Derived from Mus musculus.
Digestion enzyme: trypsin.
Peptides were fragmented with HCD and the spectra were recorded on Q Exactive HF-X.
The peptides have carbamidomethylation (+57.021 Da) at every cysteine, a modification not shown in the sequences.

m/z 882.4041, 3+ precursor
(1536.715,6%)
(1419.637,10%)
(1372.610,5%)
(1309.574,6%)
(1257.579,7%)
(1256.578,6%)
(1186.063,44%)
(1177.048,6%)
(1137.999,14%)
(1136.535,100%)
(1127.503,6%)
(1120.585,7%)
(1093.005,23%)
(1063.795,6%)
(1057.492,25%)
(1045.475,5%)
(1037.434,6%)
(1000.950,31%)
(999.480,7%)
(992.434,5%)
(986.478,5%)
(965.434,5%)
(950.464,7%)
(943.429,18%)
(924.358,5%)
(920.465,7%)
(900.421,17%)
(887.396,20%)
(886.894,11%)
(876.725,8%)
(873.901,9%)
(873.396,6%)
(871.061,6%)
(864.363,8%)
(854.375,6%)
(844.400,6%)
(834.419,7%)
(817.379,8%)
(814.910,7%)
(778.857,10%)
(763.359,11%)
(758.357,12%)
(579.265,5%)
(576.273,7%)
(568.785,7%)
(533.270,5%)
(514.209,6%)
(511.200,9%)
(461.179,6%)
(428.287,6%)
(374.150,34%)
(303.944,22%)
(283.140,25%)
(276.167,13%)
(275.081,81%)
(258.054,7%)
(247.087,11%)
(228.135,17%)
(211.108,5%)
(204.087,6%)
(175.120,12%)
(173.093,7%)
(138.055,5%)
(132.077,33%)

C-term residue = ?
Arginine (R).

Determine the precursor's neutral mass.
Applying (m/z − 1.00728) × 3 yields 2644.190 Da.

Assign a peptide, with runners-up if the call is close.
NCVSALDLSEHYQEVHTEQETR
Assignment confidence: confident, 99%

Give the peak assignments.
175.120: y1, 247.087: a2, 258.054: b2-NH3, 275.081: b2, 276.167: y2, 374.150: b3, 461.179: b4, 514.209: b5-H2O, 533.270: y4, 763.359: y6, 778.857: y12 2+, 873.396: b8, 876.725: precursor-NH3 3+, 886.894: y14 2+, 887.396: y14 2+ iso1, 900.421: y7, 943.429: y15 2+, 992.434: b17 2+, 999.480: y8, 1000.950: y16 2+, 1057.492: y17 2+, 1093.005: y18 2+, 1127.503: y19-H2O 2+, 1136.535: y19 2+, 1177.048: y20-H2O 2+, 1186.063: y20 2+, 1256.578: y10, 1257.579: y21-NH3 2+, 1372.610: b12-NH3, 1419.637: y11

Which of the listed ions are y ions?
y1, y2, y4, y6, y7, y8, y10, y11, y12, y14, y15, y16, y17, y18, y19 and y20.